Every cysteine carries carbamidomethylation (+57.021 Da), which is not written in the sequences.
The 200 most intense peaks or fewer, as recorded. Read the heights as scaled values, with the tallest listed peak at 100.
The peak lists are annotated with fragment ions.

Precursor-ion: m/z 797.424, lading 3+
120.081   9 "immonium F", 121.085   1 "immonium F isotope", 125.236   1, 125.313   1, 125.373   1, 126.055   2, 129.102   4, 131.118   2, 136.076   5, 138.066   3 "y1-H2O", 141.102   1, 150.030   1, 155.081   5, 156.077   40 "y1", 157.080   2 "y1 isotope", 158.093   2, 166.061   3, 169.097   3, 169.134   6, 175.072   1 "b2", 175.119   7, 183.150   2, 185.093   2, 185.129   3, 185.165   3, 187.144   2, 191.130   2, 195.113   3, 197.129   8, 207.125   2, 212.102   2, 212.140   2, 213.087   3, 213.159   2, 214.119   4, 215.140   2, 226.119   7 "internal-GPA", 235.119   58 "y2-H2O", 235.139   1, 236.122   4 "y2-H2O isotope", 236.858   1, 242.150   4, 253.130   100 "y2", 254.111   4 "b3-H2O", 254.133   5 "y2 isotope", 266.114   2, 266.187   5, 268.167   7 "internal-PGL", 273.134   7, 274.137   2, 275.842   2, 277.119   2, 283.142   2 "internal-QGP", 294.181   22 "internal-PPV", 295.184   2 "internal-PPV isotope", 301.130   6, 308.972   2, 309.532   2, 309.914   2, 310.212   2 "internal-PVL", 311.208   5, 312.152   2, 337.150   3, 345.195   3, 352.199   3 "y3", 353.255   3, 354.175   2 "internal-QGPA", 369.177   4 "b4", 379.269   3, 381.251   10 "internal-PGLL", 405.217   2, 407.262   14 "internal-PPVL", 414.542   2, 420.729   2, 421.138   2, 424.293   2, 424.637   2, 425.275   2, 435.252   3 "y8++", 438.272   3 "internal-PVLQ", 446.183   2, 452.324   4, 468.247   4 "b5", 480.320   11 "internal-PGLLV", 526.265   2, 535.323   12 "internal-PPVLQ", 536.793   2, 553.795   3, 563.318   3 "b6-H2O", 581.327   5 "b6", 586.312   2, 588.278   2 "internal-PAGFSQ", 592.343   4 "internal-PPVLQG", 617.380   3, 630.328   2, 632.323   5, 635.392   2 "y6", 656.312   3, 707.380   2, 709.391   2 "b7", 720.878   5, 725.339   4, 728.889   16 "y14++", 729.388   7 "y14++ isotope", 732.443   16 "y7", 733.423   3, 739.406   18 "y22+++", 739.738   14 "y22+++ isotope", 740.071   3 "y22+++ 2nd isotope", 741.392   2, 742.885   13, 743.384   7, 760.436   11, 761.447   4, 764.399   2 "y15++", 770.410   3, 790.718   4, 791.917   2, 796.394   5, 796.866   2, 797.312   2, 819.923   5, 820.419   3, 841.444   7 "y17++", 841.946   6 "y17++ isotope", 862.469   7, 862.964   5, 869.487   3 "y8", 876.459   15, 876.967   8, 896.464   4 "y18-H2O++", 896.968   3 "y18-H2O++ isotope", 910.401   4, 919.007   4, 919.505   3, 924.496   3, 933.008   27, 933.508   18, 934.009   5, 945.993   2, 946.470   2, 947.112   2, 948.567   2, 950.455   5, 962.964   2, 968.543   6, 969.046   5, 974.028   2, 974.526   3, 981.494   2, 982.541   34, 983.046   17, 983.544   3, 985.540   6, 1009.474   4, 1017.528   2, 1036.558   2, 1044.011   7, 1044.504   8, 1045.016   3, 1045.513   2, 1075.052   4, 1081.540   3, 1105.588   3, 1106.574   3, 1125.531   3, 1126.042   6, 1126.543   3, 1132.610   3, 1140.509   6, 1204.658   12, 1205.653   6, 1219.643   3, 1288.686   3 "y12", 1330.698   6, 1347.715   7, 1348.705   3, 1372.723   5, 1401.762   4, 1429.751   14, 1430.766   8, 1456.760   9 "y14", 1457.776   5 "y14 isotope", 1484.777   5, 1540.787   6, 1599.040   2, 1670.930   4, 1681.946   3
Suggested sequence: SSPPVLQGPAPAGFSQHPGLLVPH - 90%
Mods: none | Bond coverage: 14 of 23 | From protein: Protein transport protein Sec16A (SEC16A, O15027) | Measured neutral mass: 2389.250 Da | Peptide ends: one end was not made by the enzyme | Residues the ladder does not order: G8-P9, P11-A12, G13-Q16, G19-L21

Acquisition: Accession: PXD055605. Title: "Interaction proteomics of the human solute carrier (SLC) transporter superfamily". This sample is of Homo sapiens origin. The sample: strain: HEK 293 Jump In T-REx; material: cells; genotype: overexpression of strep-HA-tagged SLC15A3; treatment: doxycycline induction; dose: 1 µg/mL doxycycline; time: 24 h induction; medium: high-glucose DMEM with 10% FBS; extract: StrepTactin affinity purification. Peptides were produced with trypsin as the protease. How were the spectra acquired? On Q Exactive, using HCD.